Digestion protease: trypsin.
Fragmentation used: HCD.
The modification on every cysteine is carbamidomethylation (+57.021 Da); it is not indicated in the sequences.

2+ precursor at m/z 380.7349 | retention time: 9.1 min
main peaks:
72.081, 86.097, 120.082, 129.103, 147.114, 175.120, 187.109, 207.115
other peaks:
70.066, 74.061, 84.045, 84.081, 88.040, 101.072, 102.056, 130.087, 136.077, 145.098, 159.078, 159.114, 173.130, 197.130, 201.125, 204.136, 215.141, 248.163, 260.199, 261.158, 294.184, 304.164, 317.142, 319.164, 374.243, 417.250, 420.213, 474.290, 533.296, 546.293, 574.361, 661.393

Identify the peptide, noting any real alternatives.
{"VSSIIGGK": "99%"}

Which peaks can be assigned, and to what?
147.114 = y1; 204.136 = y2; 261.158 = y3; 374.243 = y4; 574.361 = y6; 661.393 = y7; 187.109 = b2; 129.103 = y1-H2O; 130.087 = y1-NH3; 159.114 = a2; 173.130 = internal SI-CO; 201.125 = internal SI; 72.081 = imm. V; 84.081 = imm. K-NH3; 86.097 = imm. L/I